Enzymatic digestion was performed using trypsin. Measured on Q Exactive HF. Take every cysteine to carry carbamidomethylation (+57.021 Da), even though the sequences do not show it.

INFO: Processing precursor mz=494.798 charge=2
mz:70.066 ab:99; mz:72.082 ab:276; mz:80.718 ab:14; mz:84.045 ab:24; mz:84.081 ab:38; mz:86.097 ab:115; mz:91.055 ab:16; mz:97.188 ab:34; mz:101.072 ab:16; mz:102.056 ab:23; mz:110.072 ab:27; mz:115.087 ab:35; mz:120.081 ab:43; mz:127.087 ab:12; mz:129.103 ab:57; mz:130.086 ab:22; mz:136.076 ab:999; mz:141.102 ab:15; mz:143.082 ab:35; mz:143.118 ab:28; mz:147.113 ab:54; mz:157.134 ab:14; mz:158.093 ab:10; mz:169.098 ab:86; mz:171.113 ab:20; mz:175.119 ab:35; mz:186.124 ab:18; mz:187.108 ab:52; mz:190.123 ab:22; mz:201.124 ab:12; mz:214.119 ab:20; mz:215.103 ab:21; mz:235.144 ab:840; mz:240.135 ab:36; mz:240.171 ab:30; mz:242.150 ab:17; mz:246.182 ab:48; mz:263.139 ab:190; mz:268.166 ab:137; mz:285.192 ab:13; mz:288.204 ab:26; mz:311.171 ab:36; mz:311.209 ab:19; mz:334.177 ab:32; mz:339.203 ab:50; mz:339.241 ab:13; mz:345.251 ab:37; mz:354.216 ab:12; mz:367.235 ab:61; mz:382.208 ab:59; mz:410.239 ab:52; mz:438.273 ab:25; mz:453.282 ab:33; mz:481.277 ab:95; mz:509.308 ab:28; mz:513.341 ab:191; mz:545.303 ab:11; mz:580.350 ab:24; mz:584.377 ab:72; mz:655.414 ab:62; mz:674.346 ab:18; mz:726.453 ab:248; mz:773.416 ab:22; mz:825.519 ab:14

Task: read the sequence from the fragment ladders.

With a charge of 2+, the precursor at m/z 494.798 amounts to 987.581 Da as a neutral molecule.

y ladder, read from the C-terminal end, beginning with water plus a proton (19.018):
y1 147.113: +128.095 = K
y2 246.182: +99.069 = V
y3 345.251: +99.069 = V
y5 513.341: +168.090 = a gap (could be A + P, in either order)
y6 584.377: +71.036 = A
y7 655.414: +71.037 = A
y8 726.453: +71.039 = A
y9 825.519: +99.066 = V
Delta (MH+ - last y): 163.07 = Y

b series from the N-terminal end, starting value H+ (1.007):
b2 263.139: +262.132 = a gap (could be V + Y, in either order)
b3 334.177: +71.038 = A

That gives YVAAA[168.090 Da]VVK; these steps do not settle the rest.

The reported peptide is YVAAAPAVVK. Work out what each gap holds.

- PA: calculated 168.090, observed 168.090
Its calculated mass is 987.575 Da, and the precursor gives 987.581.

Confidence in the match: secure
What each peak is:
* 136.08 = imm Y
* 235.14 = a2
* 72.08 = imm V
* 726.45 = y8
* 513.34 = y5
* 263.14 = b2
* 268.17 = int. PAV
* 70.07 = imm P
* 169.10 = int. AP
* 584.38 = y6
* 655.41 = y7
* 367.24 = int. PAVV
* 129.10 = y1-H2O
* 147.11 = y1
* 339.20 = int. APAV
* 246.18 = y2
* 84.08 = imm K-NH3
* 345.25 = y3
* 311.17 = int. AAAP
* 240.14 = int. AAP
* 143.08 = int. AA
* 115.09 = int. AA-CO
* 334.18 = b3
* 143.12 = int. VA-CO
* 130.09 = y1-NH3
* 171.11 = int. VA
* 214.12 = int. AAA
* 242.15 = int. VAA
* 141.10 = int. AP-CO
* 825.52 = y9